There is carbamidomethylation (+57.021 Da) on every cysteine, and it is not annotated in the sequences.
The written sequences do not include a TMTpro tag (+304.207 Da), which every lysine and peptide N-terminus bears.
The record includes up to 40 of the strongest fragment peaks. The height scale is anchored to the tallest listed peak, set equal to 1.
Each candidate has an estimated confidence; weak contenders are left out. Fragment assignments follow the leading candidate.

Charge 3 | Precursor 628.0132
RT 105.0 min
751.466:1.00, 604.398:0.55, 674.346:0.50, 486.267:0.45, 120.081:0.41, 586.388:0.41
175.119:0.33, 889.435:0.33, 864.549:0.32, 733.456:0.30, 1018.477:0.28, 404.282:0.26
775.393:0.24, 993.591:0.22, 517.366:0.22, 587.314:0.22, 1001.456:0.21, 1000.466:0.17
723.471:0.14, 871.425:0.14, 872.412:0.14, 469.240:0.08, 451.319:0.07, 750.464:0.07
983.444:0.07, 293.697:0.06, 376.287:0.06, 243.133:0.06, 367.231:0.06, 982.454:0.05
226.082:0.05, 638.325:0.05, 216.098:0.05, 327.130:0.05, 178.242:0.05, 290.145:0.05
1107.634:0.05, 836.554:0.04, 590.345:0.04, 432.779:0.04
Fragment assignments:
ion	m/z
y1 +R	175.119
y2 +D	290.145
y4 +PV	486.267
y5 +T	587.314
y6 +S	674.346
y7 +T	775.393
y8 +N	889.435
y9 +E	1018.477
b1 +V	404.282
b2 +I	517.366
b3 +S	604.398
b4 +F	751.466
b5 +I	864.549
b6 +E	993.591
b7 +N	1107.634
y4-NH3	469.240
y8-H2O	871.425
y8-NH3	872.412
y9-H2O	1000.466
y9-NH3	1001.456
b3-H2O	586.388
b4-H2O	733.456
a1	376.287
a4	723.471
a5	836.554
internal NT	216.098
internal IE	243.133
imm F	120.081
Ranking:
1. VISFIENTSTPVDR - firm, 99%
Elemental formula: C77[13C]7H137N19[15N]2O27
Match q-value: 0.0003
Neutral mass: 1881.018 Da
Residues whose order the peaks leave open: P11-V12

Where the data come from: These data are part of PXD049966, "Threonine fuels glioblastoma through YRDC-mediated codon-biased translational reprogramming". The sample was sourced from Homo sapiens. Recorded for this sample: strain: GSC456; material: glioblastoma stem cells; health: glioblastoma; fraction: 04. Digestion of the proteins employed trypsin. Mass spectrometer: Orbitrap Fusion Lumos. Fragmentation method: HCD.